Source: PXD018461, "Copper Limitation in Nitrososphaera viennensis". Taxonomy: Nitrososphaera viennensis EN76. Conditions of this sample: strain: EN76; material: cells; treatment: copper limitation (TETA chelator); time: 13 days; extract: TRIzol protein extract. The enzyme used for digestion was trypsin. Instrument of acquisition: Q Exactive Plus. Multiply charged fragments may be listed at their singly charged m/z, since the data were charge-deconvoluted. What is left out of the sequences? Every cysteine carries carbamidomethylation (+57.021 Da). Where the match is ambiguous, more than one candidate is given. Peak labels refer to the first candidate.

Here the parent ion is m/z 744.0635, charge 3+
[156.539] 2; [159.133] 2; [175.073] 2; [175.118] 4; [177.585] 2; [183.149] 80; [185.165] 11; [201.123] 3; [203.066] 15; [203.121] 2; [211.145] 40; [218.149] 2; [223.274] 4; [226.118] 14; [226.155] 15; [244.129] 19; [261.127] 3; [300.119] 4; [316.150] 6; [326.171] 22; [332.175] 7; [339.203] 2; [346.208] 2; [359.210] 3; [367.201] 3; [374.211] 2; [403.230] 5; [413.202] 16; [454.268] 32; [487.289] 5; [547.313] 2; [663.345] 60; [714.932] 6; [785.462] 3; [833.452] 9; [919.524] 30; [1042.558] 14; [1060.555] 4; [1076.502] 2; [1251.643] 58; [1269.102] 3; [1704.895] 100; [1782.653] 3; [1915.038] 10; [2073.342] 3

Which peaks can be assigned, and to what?
y16 (1704.895); IP-CO internal (183.149); y6 (663.345); y12 (1251.643); IP internal (211.145); PLDK internal (454.268); DIP internal (326.171); DK internal (244.129); b4 (413.202); KP internal (226.155); b2 (203.066); y18 (1915.038); y8 (833.452); y6^2+ (332.175); b3 (316.150); y4 (403.230); y2-NH3 (201.123); y3 (346.208); y2 (218.149); a2 (175.073)

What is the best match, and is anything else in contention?
SDIPIPLDKPTGYGLPYGQAK 99%

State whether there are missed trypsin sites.
No missed cleavages.

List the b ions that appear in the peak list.
b2, b3 and b4.

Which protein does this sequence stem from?
tRNA-guanine(15) transglycosylase (tgtA, A0A060HIV8), residues 115 to 135.

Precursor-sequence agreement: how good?
+0.2 ppm, based on a calculated m/z of 744.0633.